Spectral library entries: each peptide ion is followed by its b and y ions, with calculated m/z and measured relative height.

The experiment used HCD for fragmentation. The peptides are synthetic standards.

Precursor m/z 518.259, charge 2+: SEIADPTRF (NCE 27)
166.086:2.0 y1
217.082:92.0 b2
260.648:2.0 y4++
318.161:1.0 y5++
330.166:32.0 b3
401.203:8.0 b4
410.222:12.0 y7++
423.235:2.0 y3
435.719:1.0 b8++
516.230:6.0 b5
520.288:97.0 y4
635.315:57.0 y5
706.352:100.0 y6
819.436:58.0 y7
870.432:1.0 b8

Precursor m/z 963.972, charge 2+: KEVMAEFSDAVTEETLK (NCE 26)
147.113:26.0 y1
258.145:25.0 b2
260.197:24.0 y2
357.213:49.0 b3
361.245:38.0 y3
488.254:52.0 b4
490.287:37.0 y4
503.259:11.0 y9++
559.291:76.0 b5
619.330:20.0 y5
688.333:86.0 b6
720.377:60.0 y6
783.853:8.0 b14++
819.446:21.0 y7
834.377:11.0 b15++
835.402:65.0 b7
890.483:59.0 y8
899.924:8.0 y16++
922.434:24.0 b8
1005.510:31.0 y9
1037.461:44.0 b9
1092.542:96.0 y10
1108.498:20.0 b10
1207.566:46.0 b11
1239.610:100.0 y11
1308.614:18.0 b12
1368.653:81.0 y12
1437.657:8.0 b13
1439.690:57.0 y13
1566.699:7.0 b14
1570.730:35.0 y14
1669.799:22.0 y15
1798.842:8.0 y16

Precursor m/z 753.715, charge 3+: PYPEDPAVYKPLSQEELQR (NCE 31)
175.119:6.8 y1
261.123:31.8 b2
303.178:2.3 y2
358.176:1.1 b3
416.262:4.5 y3
487.219:1.1 b4
545.304:5.7 y4
550.291:13.6 y9++
602.246:8.0 b5
614.338:8.0 y10++
674.347:5.7 y5
695.870:5.7 y11++
745.404:6.8 y12++
770.336:3.4 b7
780.923:3.4 y13++
802.405:4.5 y6
829.449:70.5 y14++
869.404:2.3 b8
886.963:17.0 y15++
889.437:17.0 y7
951.484:8.0 y16++
1000.010:62.5 y17++
1002.521:6.8 y8
1032.467:1.1 b9
1099.574:100.0 y9
1227.669:15.9 y10
1390.733:19.3 y11
1489.801:2.3 y12
1560.838:1.1 y13
1657.891:2.3 y14

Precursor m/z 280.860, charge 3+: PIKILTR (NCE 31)
175.119:69.0 y1
211.144:22.0 b2
276.167:93.0 y2
339.239:10.0 b3
389.251:86.0 y3
502.335:100.0 y4
630.430:37.0 y5

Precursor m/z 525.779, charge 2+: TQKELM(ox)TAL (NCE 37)
132.102:73.0 y1
203.139:46.0 y2
230.114:100.0 b2
374.189:20.0 b6++
487.251:32.0 b4
600.335:29.0 b5
747.371:21.0 b6
821.444:19.0 y7
848.418:18.0 b7

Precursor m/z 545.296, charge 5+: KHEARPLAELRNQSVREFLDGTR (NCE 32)
175.119:29.4 y1
266.161:8.8 b2
311.675:5.9 b5++
333.188:47.1 y3
395.204:2.9 b3
448.215:14.7 y4
516.783:8.8 b9++
546.793:2.9 y9++
561.299:8.8 y5
564.304:100.0 y14+++
590.309:5.9 y10++
622.342:5.9 b5
630.998:11.8 y16+++
654.339:2.9 y11++
701.043:17.6 y18+++
708.367:2.9 y6
711.360:5.9 y12++

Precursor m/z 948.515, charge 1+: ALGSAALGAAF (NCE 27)
166.086:4.0 y1
185.128:5.0 b2
237.123:10.0 y2
242.150:16.0 b3
308.160:5.0 y3
329.182:7.0 b4
365.182:7.0 y4
400.219:39.0 b5
471.256:100.0 b6
478.266:30.0 y5
549.303:15.0 y6
584.340:39.0 b7
620.340:5.0 y7
641.362:39.0 b8
712.399:62.0 b9
764.394:3.0 y9
783.436:32.0 b10

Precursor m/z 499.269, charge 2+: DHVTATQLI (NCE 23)
132.102:32.0 y1
245.186:32.0 y2
253.093:6.0 b2
352.162:6.0 b3
377.180:13.0 b7++
433.722:20.0 b8++
453.209:8.0 b4
524.246:11.0 b5
625.294:11.0 b6
753.353:100.0 b7
866.437:45.0 b8

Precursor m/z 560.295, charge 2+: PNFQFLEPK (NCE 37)
147.113:18.0 y1
212.103:59.0 b2
244.166:100.0 y2
359.171:23.0 b3
373.208:6.0 y3
486.292:8.0 y4
487.230:12.0 b4
633.361:15.0 y5
634.298:6.0 b5
747.382:2.0 b6
761.419:7.0 y6
908.488:13.0 y7
1022.531:14.0 y8